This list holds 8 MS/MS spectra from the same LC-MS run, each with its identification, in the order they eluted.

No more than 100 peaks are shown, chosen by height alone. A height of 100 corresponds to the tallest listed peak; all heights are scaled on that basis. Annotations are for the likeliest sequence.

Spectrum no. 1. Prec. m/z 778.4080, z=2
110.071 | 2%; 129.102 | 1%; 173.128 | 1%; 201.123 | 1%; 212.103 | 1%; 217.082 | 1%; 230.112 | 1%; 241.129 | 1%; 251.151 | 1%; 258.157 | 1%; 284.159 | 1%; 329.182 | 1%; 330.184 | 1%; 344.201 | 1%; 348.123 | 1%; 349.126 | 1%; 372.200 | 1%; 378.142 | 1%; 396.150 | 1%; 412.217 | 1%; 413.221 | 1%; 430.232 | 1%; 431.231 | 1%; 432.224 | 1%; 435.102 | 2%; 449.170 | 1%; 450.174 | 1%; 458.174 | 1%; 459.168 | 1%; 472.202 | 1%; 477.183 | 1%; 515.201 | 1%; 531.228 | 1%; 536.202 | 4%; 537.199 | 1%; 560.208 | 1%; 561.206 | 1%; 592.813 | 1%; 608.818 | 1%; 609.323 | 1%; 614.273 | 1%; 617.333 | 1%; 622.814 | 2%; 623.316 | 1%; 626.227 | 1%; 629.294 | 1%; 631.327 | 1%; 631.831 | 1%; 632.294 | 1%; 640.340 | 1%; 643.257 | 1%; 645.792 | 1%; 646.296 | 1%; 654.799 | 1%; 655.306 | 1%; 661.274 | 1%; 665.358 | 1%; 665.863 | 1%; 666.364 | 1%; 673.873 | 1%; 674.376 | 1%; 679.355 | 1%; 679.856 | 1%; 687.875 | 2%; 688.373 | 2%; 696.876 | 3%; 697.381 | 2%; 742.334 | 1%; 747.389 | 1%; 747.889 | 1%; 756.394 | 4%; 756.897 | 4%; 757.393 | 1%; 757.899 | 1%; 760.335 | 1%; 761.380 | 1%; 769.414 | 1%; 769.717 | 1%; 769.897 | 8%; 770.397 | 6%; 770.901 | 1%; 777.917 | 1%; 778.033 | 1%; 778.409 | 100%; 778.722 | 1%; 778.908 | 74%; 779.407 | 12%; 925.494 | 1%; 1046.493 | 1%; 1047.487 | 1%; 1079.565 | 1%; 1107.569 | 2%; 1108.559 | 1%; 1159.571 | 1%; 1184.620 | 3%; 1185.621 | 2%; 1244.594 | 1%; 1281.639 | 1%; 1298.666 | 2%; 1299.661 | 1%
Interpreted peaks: 778.409 = prec++ | 778.908 = prec++ M+1 | 779.407 = prec++ M+2 | 769.897 = prec-NH3++ | 770.397 = prec-NH3++ M+1 | 1184.620 = y10+ | 622.814 = b11-NH3++ | 110.071 = H immonium | 1298.666 = y11+ | 687.875 = b12++ | 1107.569 = b10-NH3+ | 1185.621 = y10+ M+1 | 688.373 = b12++ M+1 | 372.200 = b3+ | 241.129 = b2-NH3+ | 769.414 = prec-H2O++ | 623.316 = b11-NH3++ M+1 | 631.327 = y5+ | 1299.661 = y11+ M+1 | 258.157 = b2+ | 770.901 = prec-NH3++ M+2 | 592.813 = y10++ | 679.856 = b12-NH3++ M+1 | 432.224 = y3+ | 679.355 = b12-NH3++ | 344.201 = a3+ | 925.494 = b8+ | 1281.639 = y11-NH3+
Candidate: TRNPQTARQAHLY (0.99)
Matched intensity: 78%; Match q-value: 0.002; Taxon: Homo sapiens

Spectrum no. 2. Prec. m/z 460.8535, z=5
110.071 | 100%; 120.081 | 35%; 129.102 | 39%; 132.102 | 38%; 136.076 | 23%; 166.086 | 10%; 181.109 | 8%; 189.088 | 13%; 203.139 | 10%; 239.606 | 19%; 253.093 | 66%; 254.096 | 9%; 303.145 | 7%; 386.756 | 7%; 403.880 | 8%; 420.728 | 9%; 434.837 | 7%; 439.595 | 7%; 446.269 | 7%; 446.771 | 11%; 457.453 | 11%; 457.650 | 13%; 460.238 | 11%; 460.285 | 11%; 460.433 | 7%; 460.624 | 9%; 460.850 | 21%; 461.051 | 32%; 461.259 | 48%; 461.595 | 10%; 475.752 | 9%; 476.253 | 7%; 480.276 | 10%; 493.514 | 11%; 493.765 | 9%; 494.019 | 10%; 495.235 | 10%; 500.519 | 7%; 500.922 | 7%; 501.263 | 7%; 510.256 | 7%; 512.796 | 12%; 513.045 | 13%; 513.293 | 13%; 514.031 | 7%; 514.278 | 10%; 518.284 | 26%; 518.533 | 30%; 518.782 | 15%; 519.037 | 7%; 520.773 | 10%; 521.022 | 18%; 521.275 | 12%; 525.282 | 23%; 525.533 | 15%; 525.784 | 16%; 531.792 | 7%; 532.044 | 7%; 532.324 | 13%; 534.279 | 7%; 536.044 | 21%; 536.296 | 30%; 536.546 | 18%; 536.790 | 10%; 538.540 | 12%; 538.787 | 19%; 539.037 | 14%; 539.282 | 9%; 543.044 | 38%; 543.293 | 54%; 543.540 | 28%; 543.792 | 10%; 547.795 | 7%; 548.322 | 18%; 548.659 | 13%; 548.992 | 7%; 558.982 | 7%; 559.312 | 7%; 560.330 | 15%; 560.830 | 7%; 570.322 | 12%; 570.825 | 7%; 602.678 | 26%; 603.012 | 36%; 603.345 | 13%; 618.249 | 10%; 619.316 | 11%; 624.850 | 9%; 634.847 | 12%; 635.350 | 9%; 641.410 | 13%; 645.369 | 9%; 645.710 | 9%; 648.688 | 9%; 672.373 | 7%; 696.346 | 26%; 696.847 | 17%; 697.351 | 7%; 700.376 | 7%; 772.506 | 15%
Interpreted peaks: 110.071 = H immonium | 253.093 = b2+ | 132.102 = y1+ | 603.012 = y15+++ M+1 | 120.081 = F immonium | 602.678 = y15+++ | 696.346 = b11++ | 136.076 = Y immonium | 239.606 = b4-NH3++ | 548.322 = y14+++ | 696.847 = b11++ M+1 | 772.506 = y7+ | 548.659 = y14+++ M+1 | 532.324 = y10++ | 457.650 = prec-NH3^5 M+1 | 603.345 = y15+++ M+2 | 457.453 = prec-NH3^5 | 446.771 = y8-NH3++ | 619.316 = b9++ | 495.235 = b4+ | 203.139 = y2+ | 254.096 = b2+ M+1 | 645.369 = y16+++ | 386.756 = y7++ | 510.256 = b12+++ | 548.992 = y14+++ M+2 | 697.351 = b11++ M+2
Candidate: HDNKYIRYFPGHSKRVVAL (0.99)
Matched intensity: 36%; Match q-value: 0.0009; Taxon: Homo sapiens

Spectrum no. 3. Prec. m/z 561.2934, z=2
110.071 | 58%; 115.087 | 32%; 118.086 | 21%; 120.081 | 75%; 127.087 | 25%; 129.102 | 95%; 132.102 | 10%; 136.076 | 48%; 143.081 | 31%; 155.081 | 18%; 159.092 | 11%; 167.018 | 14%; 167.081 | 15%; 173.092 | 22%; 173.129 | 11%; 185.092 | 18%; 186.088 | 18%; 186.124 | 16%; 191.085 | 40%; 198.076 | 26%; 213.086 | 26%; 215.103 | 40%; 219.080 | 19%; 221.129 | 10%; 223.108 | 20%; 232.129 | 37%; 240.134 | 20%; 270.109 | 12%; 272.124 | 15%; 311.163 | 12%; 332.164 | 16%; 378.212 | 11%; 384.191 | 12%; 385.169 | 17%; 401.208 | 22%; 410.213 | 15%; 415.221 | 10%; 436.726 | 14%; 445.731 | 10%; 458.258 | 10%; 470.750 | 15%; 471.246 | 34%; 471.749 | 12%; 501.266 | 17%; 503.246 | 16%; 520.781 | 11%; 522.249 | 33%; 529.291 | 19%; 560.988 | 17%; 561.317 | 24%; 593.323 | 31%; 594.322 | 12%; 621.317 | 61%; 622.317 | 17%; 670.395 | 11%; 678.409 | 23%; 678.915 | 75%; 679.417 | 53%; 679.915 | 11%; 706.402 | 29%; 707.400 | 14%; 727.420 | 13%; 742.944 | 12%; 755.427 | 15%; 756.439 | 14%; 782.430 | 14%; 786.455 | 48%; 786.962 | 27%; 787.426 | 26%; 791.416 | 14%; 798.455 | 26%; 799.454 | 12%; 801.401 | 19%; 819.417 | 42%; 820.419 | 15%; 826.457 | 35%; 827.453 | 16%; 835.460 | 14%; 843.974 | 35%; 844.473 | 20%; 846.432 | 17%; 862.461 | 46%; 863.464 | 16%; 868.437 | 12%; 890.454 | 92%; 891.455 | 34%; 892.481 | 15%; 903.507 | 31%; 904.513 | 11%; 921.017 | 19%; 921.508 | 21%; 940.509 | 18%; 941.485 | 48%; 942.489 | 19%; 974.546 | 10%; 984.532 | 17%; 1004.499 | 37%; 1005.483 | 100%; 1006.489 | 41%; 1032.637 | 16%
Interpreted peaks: 890.454 = b8+ | 120.081 = F immonium | 621.317 = b5+ | 862.461 = a8+ | 819.417 = b7+ | 215.103 = y2-NH3+ | 191.085 = a2+ | 232.129 = y2+ | 1004.499 = b9+ | 826.457 = b8-CH4SO+ | 891.455 = b8+ M+1 | 522.249 = b4+ | 593.323 = a5+ | 903.507 = y8+ | 401.208 = b7-H2O++ | 118.086 = y1+ | 529.291 = prec-CH4SO++ | 801.401 = b7-H2O+ | 219.080 = b2+ | 155.081 = b2-CH4SO+ | 622.317 = b5+ M+1 | 501.266 = y5+ | 863.464 = a8+ M+1 | 827.453 = b8-CH4SO+ M+1 | 820.419 = b7+ M+1 | 410.213 = b7++ | 436.726 = b8-H2O++ | 594.322 = a5+ M+1 | 311.163 = b5++ | 904.513 = y8+ M+1 | 974.546 = y9+ | 445.731 = b8++
Candidate: M[Oxidation]AFRVPTANV (0.99)
Matched intensity: 36%; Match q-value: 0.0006; Taxon: Homo sapiens

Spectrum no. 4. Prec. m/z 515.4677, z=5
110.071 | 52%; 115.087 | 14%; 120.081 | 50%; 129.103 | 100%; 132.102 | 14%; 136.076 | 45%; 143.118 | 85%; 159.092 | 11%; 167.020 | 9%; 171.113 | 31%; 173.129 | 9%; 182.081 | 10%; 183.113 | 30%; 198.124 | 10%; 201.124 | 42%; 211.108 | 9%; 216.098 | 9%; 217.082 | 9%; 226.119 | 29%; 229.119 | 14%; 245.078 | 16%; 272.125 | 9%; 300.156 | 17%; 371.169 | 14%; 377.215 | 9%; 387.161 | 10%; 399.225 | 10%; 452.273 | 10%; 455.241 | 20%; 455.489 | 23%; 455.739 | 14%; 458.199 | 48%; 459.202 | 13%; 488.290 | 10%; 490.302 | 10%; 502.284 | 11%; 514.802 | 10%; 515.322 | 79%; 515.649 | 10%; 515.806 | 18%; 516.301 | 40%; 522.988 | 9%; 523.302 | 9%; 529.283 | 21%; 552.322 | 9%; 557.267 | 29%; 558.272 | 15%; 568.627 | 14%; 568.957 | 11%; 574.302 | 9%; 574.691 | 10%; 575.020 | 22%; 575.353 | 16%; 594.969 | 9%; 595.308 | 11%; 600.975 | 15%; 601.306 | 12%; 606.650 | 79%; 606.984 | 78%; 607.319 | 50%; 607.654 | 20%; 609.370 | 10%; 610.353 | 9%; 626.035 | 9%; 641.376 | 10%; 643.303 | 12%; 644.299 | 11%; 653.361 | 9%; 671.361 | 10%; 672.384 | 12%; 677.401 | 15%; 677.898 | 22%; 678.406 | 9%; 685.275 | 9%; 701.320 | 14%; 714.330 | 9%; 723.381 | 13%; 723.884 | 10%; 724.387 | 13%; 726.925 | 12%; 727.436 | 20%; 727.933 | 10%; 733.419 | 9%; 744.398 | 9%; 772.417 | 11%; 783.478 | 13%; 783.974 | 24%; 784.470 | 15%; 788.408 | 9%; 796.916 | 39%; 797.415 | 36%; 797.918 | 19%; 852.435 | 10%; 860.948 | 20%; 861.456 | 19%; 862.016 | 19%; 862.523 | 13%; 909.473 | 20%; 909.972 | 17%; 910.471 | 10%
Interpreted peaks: 143.118 = a2+ | 606.650 = y15+++ | 606.984 = y15+++ M+1 | 110.071 = H immonium | 607.319 = y15+++ M+2 | 120.081 = F immonium | 796.916 = y13++ | 797.415 = y13++ M+1 | 171.113 = b2+ | 909.473 = y15++ | 860.948 = y14++ | 607.654 = y15+++ M+3 | 861.456 = y14++ M+1 | 797.918 = y13++ M+2 | 300.156 = b3+ | 909.972 = y15++ M+1 | 371.169 = y3+ | 723.381 = y12++ | 724.387 = y12++ M+2 | 643.303 = b6+ | 723.884 = y12++ M+1 | 852.435 = y14-NH3++ | 399.225 = b4+ | 910.471 = y15++ M+2 | 788.408 = y13-NH3++ | 216.098 = y2-H2O+ | 217.082 = y2-NH3+ | 574.302 = y14+++
Candidate: GIEVEDLPQFTTRSELMKKHQS (0.99)
Matched intensity: 38%; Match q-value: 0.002; Taxon: Homo sapiens

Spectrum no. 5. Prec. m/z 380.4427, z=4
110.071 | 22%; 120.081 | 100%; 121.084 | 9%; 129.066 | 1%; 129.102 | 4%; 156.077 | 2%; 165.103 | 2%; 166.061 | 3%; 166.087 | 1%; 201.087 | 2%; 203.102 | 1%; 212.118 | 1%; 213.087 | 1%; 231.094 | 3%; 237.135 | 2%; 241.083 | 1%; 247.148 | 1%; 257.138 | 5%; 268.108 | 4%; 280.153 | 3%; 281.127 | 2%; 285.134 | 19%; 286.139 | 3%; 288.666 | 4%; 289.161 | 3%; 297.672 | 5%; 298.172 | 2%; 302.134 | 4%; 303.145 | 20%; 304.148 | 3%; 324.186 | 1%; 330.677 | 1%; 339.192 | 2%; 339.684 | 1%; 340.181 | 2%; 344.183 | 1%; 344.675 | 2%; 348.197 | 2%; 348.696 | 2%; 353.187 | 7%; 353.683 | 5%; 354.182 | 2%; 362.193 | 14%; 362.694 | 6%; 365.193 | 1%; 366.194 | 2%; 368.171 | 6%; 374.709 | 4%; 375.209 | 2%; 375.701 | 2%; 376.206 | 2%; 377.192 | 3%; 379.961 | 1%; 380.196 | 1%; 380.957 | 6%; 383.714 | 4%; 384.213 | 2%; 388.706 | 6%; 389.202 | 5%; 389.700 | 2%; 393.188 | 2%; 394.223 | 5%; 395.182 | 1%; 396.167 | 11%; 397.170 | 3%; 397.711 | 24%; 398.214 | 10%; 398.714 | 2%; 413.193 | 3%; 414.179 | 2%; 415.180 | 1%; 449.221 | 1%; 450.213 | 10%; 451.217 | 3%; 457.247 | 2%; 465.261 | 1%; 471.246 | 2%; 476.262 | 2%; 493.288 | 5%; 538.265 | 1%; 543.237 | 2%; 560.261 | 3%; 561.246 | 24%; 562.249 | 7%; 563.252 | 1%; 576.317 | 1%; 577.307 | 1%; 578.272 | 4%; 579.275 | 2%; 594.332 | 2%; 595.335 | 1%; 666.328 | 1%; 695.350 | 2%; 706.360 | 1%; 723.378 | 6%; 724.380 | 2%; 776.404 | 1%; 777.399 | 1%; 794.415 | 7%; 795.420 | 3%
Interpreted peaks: 120.081 = b2-H2O++ | 397.711 = b7++ | 561.246 = y4-NH3+ | 110.071 = H immonium | 303.145 = y2+ | 285.134 = y2-H2O+ | 362.193 = b6++ | 398.214 = b7++ M+1 | 450.213 = y3+ | 562.249 = y4-NH3+ M+1 | 794.415 = b7+ | 353.187 = b6-H2O++ | 388.706 = b7-H2O++ | 362.694 = b6++ M+1 | 723.378 = b6+ | 353.683 = b6-NH3++ | 493.288 = b4+ | 389.202 = b7-NH3++ | 394.223 = b3+ | 297.672 = b5++ | 288.666 = b5-H2O++ | 578.272 = y4+ | 302.134 = int TEA | 560.261 = y4-H2O+ | 304.148 = y2+ M+1 | 413.193 = int QFH | 286.139 = y2-H2O+ M+1 | 289.161 = b5-NH3++ | 451.217 = y3+ M+1 | 795.420 = b7+ M+1 | 377.192 = b3-NH3+ | 724.380 = b6+ M+1 | 237.135 = int HV | 579.275 = y4+ M+1 | 281.127 = y4-NH3++ | 471.246 = b8++ | 594.332 = b5+ | 201.087 = int EA | 398.714 = b7++ M+2 | 476.262 = b4-NH3+ | 389.700 = b7-NH3++ M+1 | 165.103 = b4+++ | 354.182 = b6-NH3++ M+1 | 298.172 = b5++ M+1 | 577.307 = b5-NH3+ | 776.404 = b7-H2O+ | 365.193 = int QHV | 166.087 = y1+ | 563.252 = y4-NH3+ M+2 | 247.148 = b4++ | 595.335 = b5+ M+1
Candidate: KQHVTEAFQFHF (0.99)
Matched intensity: 76%; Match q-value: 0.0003; Taxon: Homo sapiens

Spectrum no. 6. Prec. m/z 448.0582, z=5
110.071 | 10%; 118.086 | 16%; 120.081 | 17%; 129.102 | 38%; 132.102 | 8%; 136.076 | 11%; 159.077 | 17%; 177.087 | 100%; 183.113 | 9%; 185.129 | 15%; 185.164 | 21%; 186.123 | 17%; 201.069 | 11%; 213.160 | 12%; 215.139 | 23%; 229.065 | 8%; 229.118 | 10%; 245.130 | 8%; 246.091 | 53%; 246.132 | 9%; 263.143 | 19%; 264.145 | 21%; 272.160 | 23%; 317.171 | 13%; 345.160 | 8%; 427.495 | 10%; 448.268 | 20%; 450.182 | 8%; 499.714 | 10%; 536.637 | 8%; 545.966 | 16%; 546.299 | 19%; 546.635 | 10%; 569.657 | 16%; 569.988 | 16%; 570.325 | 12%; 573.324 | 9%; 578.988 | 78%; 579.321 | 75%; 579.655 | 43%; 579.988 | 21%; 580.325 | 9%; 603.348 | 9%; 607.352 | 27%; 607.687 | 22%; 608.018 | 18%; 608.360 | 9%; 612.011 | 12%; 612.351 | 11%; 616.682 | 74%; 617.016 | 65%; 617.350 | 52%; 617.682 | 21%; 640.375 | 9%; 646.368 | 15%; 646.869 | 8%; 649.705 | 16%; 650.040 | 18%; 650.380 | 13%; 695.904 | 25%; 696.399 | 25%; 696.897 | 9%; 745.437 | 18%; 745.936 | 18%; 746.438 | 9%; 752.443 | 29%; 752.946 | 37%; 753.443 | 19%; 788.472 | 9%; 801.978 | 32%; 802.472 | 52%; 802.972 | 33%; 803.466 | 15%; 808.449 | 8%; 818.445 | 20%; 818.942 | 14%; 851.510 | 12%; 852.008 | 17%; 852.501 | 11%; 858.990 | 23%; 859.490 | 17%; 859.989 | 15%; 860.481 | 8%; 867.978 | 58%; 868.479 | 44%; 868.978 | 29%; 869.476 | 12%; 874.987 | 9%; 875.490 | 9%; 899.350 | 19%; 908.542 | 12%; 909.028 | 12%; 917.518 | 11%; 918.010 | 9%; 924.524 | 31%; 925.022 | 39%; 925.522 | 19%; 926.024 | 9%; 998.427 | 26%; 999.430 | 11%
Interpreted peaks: 177.087 = y2+ | 578.988 = b16+++ | 579.321 = b16+++ M+1 | 616.682 = b17+++ | 617.016 = b17+++ M+1 | 867.978 = b16++ | 246.091 = b2+ | 617.350 = b17+++ M+2 | 868.479 = b16++ M+1 | 579.655 = b16+++ M+2 | 925.022 = b17++ M+1 | 924.524 = b17++ | 868.978 = b16++ M+2 | 272.160 = y3-H2O+ | 617.682 = b17+++ M+3 | 579.988 = b16+++ M+3 | 818.445 = b15++ | 925.522 = b17++ M+2 | 546.299 = b15+++ M+1 | 650.040 = b18+++ M+1 | 159.077 = y2-H2O+ | 120.081 = F immonium | 545.966 = b15+++ | 649.705 = b18+++ | 818.942 = b15++ M+1 | 650.380 = b18+++ M+2 | 869.476 = b16++ M+3 | 546.635 = b15+++ M+2 | 926.024 = b17++ M+3 | 345.160 = b3+ | 229.065 = b2-NH3+
Candidate: MNVGKARGFFKKGDVVIVLTG (0.90)
Matched intensity: 48%; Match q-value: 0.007; Taxon: Homo sapiens

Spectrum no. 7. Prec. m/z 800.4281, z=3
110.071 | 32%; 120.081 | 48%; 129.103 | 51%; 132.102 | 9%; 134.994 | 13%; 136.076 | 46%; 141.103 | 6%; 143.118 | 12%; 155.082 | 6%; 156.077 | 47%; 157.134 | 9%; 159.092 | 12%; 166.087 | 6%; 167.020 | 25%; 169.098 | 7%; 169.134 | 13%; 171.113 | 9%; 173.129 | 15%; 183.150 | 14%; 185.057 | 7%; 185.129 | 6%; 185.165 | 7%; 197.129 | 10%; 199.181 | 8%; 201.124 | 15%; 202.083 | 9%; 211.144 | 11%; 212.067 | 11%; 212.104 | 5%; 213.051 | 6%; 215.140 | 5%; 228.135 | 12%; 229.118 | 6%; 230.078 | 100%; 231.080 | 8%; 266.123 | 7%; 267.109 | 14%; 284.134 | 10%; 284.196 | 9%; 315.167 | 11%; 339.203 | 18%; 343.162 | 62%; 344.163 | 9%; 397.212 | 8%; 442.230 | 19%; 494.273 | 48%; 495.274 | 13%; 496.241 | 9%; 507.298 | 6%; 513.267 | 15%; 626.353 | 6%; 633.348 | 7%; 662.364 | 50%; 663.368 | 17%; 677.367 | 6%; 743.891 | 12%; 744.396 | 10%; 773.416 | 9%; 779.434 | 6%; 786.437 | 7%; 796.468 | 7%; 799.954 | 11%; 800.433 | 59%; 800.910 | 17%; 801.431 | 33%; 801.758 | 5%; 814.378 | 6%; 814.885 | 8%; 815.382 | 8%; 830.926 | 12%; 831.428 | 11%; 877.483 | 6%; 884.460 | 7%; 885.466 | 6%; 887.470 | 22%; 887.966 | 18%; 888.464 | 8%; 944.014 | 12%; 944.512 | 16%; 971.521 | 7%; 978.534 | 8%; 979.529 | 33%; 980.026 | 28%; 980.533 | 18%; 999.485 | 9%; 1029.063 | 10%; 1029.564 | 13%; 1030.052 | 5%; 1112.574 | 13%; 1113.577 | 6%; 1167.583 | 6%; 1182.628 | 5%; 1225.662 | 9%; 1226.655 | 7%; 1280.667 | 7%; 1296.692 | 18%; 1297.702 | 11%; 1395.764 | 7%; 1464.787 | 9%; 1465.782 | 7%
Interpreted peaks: 230.078 = b2+ | 343.162 = b3+ | 800.433 = prec+++ | 662.364 = y6+ | 494.273 = y4+ | 156.077 = y1+ | 979.529 = y18++ | 110.071 = H immonium | 980.026 = y18++ M+1 | 887.470 = y16++ | 442.230 = b4+ | 980.533 = y18++ M+2 | 887.966 = y16++ M+1 | 339.203 = int PLQ | 663.368 = y6+ M+1 | 944.512 = y17++ M+1 | 513.267 = b5+ | 201.124 = int LD-CO | 267.109 = y2-NH3+ | 183.150 = int PL-CO | 495.274 = y4+ M+1 | 1029.564 = y19++ M+1 | 143.118 = int VA-CO | 830.926 = y15++ | 228.135 = int NL | 944.014 = y17++ | 315.167 = a3+ | 831.428 = y15++ M+1 | 211.144 = int PL | 212.067 = b2-H2O+ | 1029.063 = y19++ | 284.134 = y2+ | 344.163 = b3+ M+1 | 171.113 = int VA | 202.083 = a2+ | 284.196 = int LVA | 157.134 = int AI-CO | 773.416 = y14++ | 496.241 = b5-NH3+ | 888.464 = y16++ M+2 | 231.080 = b2+ M+1 | 266.123 = y2-H2O+ | 169.098 = int PA | 185.129 = int AI | 626.353 = b6+ | 229.118 = int LD | 141.103 = int PA-CO | 213.051 = b2-NH3+
Candidate: DNLVAILDINRLGQSDPAPLQH (0.99)
Matched intensity: 60%; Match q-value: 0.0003; Taxon: Homo sapiens

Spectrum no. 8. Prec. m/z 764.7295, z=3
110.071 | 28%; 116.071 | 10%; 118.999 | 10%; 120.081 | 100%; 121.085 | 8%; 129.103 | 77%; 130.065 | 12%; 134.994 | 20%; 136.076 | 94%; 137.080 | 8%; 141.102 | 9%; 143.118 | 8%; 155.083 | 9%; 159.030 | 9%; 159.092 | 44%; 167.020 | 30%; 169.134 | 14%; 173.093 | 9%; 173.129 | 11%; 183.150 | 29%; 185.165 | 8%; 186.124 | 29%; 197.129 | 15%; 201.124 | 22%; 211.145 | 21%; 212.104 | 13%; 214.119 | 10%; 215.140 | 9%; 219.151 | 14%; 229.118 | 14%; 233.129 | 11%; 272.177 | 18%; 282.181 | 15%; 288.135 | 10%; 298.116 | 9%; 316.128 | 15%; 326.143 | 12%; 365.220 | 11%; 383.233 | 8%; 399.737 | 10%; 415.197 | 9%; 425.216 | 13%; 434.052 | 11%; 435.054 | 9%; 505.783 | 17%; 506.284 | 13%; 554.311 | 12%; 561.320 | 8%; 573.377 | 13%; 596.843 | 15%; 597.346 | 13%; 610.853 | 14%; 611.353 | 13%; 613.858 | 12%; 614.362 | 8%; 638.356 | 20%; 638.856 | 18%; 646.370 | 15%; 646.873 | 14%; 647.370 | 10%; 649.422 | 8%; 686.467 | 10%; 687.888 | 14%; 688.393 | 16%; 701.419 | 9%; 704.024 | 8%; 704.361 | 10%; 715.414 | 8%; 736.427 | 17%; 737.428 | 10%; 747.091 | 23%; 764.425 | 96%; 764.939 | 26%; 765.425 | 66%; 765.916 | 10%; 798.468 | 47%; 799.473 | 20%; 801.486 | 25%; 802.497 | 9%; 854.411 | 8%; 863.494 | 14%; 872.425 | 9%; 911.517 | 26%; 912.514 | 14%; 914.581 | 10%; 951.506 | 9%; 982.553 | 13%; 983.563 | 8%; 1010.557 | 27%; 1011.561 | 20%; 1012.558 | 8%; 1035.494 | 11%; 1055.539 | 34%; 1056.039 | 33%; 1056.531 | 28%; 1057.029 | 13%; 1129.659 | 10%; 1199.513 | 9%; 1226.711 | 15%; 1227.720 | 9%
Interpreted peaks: 120.081 = F immonium | 801.486 = y7+ | 1226.711 = y12+ | 573.377 = y5+ | 613.858 = y12++ | 686.467 = y6+ | 914.581 = y8+ | 1129.659 = y11+ | 1227.720 = y12+ M+1 | 173.093 = b2+ | 155.083 = b2-H2O+ | 121.085 = F immonium M+1 | 614.362 = y12++ M+1
Candidate: ATDSTFSLDQPGGTLDLTLIRA (0.90)
Matched intensity: 13%; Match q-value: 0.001; Taxon: Homo sapiens

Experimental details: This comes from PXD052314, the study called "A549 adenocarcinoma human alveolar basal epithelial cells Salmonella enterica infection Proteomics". The study covers Escherichia coli and Homo sapiens. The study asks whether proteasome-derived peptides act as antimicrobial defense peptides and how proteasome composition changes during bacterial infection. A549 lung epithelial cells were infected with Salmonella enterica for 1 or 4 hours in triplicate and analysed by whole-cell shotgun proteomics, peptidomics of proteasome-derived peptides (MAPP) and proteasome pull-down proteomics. Sample details: strain: A549; material: cells. There was no protease digestion in this experiment. Spectra were recorded on Orbitrap Exploris 480 using HCD fragmentation.